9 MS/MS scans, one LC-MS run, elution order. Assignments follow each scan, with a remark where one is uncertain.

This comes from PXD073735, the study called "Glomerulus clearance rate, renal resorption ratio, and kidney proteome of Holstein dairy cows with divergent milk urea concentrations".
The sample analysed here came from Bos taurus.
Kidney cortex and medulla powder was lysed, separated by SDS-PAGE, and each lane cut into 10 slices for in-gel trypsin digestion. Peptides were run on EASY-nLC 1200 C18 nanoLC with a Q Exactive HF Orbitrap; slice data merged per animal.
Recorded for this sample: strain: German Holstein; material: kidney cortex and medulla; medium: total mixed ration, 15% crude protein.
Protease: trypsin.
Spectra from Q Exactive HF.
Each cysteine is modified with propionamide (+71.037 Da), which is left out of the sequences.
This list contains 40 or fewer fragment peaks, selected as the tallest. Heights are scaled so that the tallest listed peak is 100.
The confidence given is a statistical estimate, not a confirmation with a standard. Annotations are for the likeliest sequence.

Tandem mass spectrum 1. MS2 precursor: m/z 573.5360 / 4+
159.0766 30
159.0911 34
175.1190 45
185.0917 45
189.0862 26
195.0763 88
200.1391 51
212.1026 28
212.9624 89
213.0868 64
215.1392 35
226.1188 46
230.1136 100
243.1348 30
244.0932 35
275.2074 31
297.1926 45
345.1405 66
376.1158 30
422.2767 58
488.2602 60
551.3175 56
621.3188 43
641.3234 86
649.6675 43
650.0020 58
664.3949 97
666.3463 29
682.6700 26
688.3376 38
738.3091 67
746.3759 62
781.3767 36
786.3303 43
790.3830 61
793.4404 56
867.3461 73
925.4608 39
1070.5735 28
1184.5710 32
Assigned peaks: y2 at 275.2074; y3 at 422.2767; y4 at 551.3175; y5 at 664.3949; y6 at 793.4404; y9 at 1184.5710; y13(2+) at 790.3830; y16(2+) at 925.4608; y17(3+) at 649.6675; b2 at 230.1136; b3 at 345.1405; b6 at 641.3234; y13-H2O(2+) at 781.3767; b2-H2O at 212.1026; b2-NH3 at 213.0868; int SP at 185.0917; int AK at 200.1391; int LE-CO at 215.1392; int LE at 243.1348; int QD at 244.0932; int PAK at 297.1926; int PDM[+31.9898] at 376.1158; y17(3+) 13C at 650.0020
Top candidate: TQDPAKAPNSPDM[+31.9898]LEIEFKK
Confidence in the match: 85%
Not ruled out: other (15%)

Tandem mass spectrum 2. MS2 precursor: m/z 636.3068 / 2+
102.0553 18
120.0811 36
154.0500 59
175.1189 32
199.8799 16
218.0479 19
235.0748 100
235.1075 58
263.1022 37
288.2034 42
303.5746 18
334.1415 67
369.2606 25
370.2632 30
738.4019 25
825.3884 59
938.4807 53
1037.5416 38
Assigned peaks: y1 at 175.1189; y2 at 288.2034; y6 at 825.3884; y7 at 938.4807; y8 at 1037.5416; b2 at 235.0748; b3 at 334.1415
Top candidate: SM[+15.9949]VLGYW[+15.9949]DIR
Confidence in the match: 70%
Not ruled out: other (30%)

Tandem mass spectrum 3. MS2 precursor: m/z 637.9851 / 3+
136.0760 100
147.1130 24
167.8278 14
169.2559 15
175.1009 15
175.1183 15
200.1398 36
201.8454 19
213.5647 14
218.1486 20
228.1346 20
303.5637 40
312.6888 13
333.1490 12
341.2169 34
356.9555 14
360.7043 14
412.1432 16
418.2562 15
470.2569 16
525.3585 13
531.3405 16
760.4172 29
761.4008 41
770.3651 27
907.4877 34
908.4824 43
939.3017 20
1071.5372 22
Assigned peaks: y1 at 147.1130; y2 at 218.1486; y5 at 531.3405; y7 at 761.4008; y8 at 908.4824; y9 at 1071.5372; b2 at 228.1346; b3 at 341.2169; b4 at 470.2569; b7 at 770.3651; a2 at 200.1398; Y immonium at 136.0760
Top candidate: NLLEGQDAYFN[+0.9840]DLSLAK
Confidence in the match: 80%
Not ruled out: NLLEGQDAYFNDLSLAK isolated at M+1 (15%)

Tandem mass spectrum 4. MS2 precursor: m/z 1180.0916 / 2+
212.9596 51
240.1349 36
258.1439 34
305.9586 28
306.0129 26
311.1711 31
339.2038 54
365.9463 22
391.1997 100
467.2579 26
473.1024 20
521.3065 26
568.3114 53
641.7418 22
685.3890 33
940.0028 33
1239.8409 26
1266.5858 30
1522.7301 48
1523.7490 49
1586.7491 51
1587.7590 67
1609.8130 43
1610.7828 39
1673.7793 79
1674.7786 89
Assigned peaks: y3 at 391.1997; y13 at 1586.7491; y14 at 1673.7793; b3 at 258.1439; b7 at 685.3890; b3-H2O at 240.1349; b4-H2O at 339.2038; b5-H2O at 467.2579; b6-H2O at 568.3114; y13 13C at 1587.7590; y14 13C at 1674.7786
Top candidate: GVTVQTVSPFLVETNMTYPM[+15.9949]K isolated at M+1
Confidence in the match: 55%
Not ruled out: other (45%)

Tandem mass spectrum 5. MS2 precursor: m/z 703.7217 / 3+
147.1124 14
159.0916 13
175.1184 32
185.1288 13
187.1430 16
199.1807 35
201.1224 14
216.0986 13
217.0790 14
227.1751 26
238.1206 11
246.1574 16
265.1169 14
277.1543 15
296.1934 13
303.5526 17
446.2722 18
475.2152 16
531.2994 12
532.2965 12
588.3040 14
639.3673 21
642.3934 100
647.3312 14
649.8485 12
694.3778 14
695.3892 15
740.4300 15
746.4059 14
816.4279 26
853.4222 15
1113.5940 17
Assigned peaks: y1 at 175.1184; y2 at 246.1574; y4 at 446.2722; y6 at 642.3934; y10 at 1113.5940; y12(2+) at 695.3892; b4-H2O at 475.2152; b5-H2O at 588.3040; a2 at 265.1169
Top candidate: EYSILLYISQQQPVTVAR isolated at M+1
Confidence in the match: 90%

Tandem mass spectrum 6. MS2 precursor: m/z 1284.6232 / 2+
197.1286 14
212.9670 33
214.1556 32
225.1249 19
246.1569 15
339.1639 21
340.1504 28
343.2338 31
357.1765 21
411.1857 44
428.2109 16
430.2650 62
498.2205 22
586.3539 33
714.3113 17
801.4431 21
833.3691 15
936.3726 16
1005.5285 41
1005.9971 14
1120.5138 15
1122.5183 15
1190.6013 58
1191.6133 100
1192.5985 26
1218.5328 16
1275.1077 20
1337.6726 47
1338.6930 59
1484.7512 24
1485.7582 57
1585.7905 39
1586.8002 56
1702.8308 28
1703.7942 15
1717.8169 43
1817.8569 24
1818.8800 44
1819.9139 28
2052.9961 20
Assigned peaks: y3 at 343.2338; y4 at 430.2650; y6 at 586.3539; y8 at 801.4431; y10 at 1005.5285; y12 at 1190.6013; y13 at 1337.6726; y14 at 1484.7512; y15 at 1585.7905; y17 at 1817.8569; b3 at 357.1765; b4 at 428.2109; b2-NH3 at 225.1249; b3-H2O at 339.1639; b3-NH3 at 340.1504; b4-NH3 at 411.1857; b5-NH3 at 498.2205; b8-NH3 at 833.3691; a2 at 214.1556; p-NH3(2+) at 1275.1077; int PV at 197.1286; y12 13C at 1191.6133; y14 13C at 1485.7582; y15 13C at 1586.8002
Top candidate: QIDASSFTMTFFGQGFSQGVSPVK isolated at M+2
Confidence in the match: 99%

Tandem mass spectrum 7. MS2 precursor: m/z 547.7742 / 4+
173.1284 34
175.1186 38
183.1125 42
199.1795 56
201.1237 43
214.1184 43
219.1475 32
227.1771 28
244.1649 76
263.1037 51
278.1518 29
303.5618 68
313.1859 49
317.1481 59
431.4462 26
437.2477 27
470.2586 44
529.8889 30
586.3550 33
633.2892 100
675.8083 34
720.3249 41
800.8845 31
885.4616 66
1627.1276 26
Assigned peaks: y2 at 278.1518; y5 at 633.2892; y5(2+) at 317.1481; y6 at 720.3249; b2 at 227.1771; b4 at 470.2586; a2 at 199.1795
Top candidate: ILENIQVFDFTFSPEEMK isolated at M+1
Confidence in the match: 90%

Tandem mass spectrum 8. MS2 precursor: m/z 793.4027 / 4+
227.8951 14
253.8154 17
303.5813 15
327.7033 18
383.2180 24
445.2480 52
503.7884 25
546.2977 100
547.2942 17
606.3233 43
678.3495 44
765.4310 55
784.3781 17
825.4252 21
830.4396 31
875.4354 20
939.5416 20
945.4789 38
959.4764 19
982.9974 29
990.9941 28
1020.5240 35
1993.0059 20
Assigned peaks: y4 at 445.2480; y5 at 546.2977; y8 at 830.4396; b7 at 765.4310; b7(2+) at 383.2180; b9(2+) at 503.7884; b14(2+) at 825.4252
Top candidate: VGRPNLQLQMDLFHWQIM[+15.9949]DGNLTGNVR isolated at M+2
Confidence in the match: 80%
Not ruled out: other (20%)

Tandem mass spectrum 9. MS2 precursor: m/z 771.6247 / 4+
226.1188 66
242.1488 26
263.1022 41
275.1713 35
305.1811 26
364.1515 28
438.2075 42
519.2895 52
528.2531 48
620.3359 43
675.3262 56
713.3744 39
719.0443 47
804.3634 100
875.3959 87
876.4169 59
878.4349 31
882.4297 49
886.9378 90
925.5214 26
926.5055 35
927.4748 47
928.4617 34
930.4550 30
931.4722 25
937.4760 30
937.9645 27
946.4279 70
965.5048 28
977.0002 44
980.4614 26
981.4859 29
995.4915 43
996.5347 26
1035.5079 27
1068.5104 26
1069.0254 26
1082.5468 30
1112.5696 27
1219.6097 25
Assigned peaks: y3 at 275.1713; y5 at 519.2895; y6 at 620.3359; y8 at 882.4297; y9 at 981.4859; y10 at 1082.5468; y11 at 1219.6097; y16(2+) at 886.9378; y17(2+) at 937.4760; y19(2+) at 1068.5104; b4 at 528.2531; b5 at 675.3262; b6 at 804.3634; b7 at 875.3959; b7(2+) at 438.2075; b8 at 946.4279; y16-NH3(2+) at 878.4349; y17-H2O(2+) at 928.4617; int FD at 263.1022
Top candidate: HNLYFEAAFDTPLEVDHTVFDTPFAGK isolated at M+2
Confidence in the match: 99%